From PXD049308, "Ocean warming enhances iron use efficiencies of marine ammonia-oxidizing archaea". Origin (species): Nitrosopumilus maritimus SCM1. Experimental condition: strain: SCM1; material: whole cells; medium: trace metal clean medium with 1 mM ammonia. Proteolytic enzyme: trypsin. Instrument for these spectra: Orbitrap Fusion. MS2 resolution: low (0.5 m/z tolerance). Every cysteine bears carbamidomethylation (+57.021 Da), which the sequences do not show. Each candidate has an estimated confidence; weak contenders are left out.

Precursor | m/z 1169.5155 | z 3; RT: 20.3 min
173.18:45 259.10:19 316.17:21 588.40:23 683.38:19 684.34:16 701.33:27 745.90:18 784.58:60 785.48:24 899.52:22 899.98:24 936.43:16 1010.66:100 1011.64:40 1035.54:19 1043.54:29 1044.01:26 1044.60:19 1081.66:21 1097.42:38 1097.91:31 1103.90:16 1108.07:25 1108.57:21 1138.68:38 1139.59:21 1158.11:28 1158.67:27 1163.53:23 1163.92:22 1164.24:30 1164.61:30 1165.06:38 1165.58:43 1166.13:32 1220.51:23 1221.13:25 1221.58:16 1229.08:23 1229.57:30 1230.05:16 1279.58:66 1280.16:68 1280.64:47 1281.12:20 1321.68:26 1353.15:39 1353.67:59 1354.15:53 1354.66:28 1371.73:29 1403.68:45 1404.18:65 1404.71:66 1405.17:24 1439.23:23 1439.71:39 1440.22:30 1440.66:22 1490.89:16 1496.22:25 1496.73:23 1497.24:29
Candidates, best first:
#1 SIGEENATM(+15.99)TQNECQFCHSQGAPEPVEQAIK (0.99)
PTMs: oxidation on M9 | Calculated mass: 3505.5184 Da | Mass error: +1.8 ppm | Share of listed intensity explained: 41% | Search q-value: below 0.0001 | Organism: Nitrosopumilus maritimus | Precursor neutral mass: 3505.525 Da | Order not fixed by the main ion series: S1-E5, C14-Q15, F16-C17, H18-Q20, P23-E24, P25-V26, E27-K31
Annotation: 588.40 [y(5)], 784.58 [y(7)], 1010.66 [y(9)], 1081.66 [y(10)], 1138.68 [y(11)], 1490.89 [y(14)], 745.90 [y(14)^2+], 899.52 [y(16)^2+], 1043.54 [y(18)^2+], 1108.07 [y(19)^2+], 1165.06 [y(20)^2+], 1229.08 [y(21)^2+], 1279.58 [y(22)^2+], 1353.15 [y(23)^2+], 936.43 [y(24)^3+], 1439.23 [y(25)^2+], 1496.22 [y(26)^2+], 701.33 [b(7)], 683.38 [b(7)-H2O], 173.18 [a(2)], 1403.68 [y(24)^2+ or b(13)-H2O], 1163.92 [prec-H2O^3+], 785.48 [y(7) isotope], 1011.64 [y(9) isotope], 1139.59 [y(11) isotope]